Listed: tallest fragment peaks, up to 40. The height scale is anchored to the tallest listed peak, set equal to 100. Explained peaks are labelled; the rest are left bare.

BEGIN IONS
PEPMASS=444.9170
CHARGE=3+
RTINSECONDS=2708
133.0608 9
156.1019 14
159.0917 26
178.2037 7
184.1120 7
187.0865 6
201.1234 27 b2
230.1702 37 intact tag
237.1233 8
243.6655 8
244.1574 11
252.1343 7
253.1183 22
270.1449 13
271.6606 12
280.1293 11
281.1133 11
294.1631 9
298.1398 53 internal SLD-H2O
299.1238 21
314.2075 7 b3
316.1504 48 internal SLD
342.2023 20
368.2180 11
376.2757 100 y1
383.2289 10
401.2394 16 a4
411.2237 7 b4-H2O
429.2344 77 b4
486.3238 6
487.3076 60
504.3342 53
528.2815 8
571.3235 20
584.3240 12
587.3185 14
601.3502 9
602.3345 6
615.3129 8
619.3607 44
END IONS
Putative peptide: ISLDYHDIK[TMT6plex]
Conf.: 0.90
Elemental formula: C58[13C]4H98N13[15N]O18; Theoretical neutral mass: 1331.7288 Da; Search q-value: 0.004; Taxon: Mus musculus; Precursor neutral mass: 1331.729 Da

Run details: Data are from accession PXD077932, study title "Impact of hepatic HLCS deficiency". The sample comes from Mus musculus. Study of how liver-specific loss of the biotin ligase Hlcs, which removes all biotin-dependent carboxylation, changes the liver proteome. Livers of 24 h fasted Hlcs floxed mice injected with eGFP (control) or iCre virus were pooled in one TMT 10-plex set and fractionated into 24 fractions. Sample details: run type: fraction series; material: liver; genotype: Hlcs floxed; time: 24 h fasted; tmt mix: eGFP-injected control and iCre-injected Hlcs liver knockout; fraction: 10. Proteins were digested with trypsin. Acquisition: HCD on Orbitrap Fusion Lumos.